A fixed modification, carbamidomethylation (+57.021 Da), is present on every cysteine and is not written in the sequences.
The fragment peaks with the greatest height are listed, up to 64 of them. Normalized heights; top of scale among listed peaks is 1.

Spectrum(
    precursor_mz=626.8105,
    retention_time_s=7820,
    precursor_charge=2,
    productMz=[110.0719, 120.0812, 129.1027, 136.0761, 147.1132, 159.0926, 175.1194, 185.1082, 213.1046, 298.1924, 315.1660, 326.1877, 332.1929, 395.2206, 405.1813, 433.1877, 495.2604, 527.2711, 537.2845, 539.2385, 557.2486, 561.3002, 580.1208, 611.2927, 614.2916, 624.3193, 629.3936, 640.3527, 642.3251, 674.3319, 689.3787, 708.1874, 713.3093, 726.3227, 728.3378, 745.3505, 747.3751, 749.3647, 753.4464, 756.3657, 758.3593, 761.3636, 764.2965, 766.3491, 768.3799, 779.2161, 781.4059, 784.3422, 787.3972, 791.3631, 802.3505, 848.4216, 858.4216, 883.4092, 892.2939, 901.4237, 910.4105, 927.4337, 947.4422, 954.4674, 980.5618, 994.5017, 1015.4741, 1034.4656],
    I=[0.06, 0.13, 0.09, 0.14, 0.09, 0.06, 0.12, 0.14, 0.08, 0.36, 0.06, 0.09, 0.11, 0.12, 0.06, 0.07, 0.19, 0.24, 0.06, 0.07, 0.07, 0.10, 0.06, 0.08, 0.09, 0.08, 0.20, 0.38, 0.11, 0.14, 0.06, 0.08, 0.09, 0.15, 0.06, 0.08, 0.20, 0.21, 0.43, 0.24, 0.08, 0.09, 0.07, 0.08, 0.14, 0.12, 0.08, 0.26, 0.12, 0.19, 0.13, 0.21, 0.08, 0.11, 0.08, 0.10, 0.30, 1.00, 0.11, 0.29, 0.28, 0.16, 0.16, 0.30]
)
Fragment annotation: 147.1132 [y1]; 332.1929 [y3]; 495.2604 [y4]; 642.3251 [y5]; 756.3657 [y6]; 927.4337 [y8]; 326.1877 [b2]; 611.2927 [b5]; 758.3593 [b6]; 129.1027 [y1-H2O]; 315.1660 [y3-NH3]; 910.4105 [y8-NH3]; 298.1924 [a2]; 120.0812 [Imm-F]; 136.0761 [Imm-Y]; 159.0926 [Imm-W]
Proposed peptide: (+26)-LWGNNFYNAK (very likely)
Monoisotopic mass: 1251.6037 Da | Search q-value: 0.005 | Protein: Elongation factor 2, putative (BN1205_043820, B6KID3) | Protein positions: 238-247 | Species: Toxoplasma gondii | Observed mass: 1251.606 Da | Residues whose order the peaks leave open: L1-W2, G3-N4, N8-A9

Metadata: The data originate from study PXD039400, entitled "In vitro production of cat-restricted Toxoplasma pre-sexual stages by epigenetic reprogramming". Species in the dataset: Homo sapiens and Toxoplasma gondii RH. Sample conditions: strain: RH AP2XII-1 mAID / AP2XI-2 mAID; material: infected human foreskin fibroblast cells; genotype: AP2XII-1 and AP2XI-2 conditional double knockdown (auxin-inducible degron); treatment: indole-3-acetic acid (AP2 depletion); time: 48 h; medium: DMEM with 10% fetal bovine serum. The proteins had been digested by trypsin. Mass spectrometer: Q Exactive HF.